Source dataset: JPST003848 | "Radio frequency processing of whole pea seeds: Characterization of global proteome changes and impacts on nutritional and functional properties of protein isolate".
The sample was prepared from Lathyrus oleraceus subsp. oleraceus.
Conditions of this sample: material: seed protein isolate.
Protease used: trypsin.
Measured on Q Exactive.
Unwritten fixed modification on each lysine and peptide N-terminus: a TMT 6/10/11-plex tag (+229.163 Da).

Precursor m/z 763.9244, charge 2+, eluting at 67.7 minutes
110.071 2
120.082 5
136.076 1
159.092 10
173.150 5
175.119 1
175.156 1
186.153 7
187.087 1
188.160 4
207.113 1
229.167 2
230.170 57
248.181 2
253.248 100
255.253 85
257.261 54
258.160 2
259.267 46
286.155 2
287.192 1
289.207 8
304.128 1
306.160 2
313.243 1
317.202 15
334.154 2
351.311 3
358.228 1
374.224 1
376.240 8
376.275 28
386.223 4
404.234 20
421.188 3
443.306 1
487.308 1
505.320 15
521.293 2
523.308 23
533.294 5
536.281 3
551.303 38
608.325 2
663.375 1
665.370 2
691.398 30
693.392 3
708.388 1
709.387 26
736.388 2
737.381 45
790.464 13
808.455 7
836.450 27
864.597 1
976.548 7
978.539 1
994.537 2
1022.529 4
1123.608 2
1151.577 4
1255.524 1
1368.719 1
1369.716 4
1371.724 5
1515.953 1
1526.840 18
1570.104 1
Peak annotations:
ion	m/z
imm(F)	120.082
imm(W)	159.092
whole tag	230.170
a1	289.207
b1	317.202
a2	376.240
y1	376.275
b2-H2O	386.223
b2	404.234
internal SFW	421.188
y2-H2O	487.308
y2	505.320
a3	523.308
b3-H2O	533.294
b3	551.303
y3	691.398
a4	709.387
b4	737.381
y4	790.464
a5	808.455
b5	836.450
y5	976.548
a6	994.537
b6	1022.529
y6	1123.608
b7	1151.577
prec	1526.840
Best candidate: SSFWVWEK (confidence 99%)
Elemental formula: C69[13C]8H109N13[15N]2O17
Theoretical neutral mass: 1525.8335 Da
Cleavages seen: 7 of 7
Source protein: Transmembrane protein (KIW84_076844, A0A9D5A412)
Location: 47-54
Protein's organism: Pisum sativum
Measured neutral mass: 1525.834 Da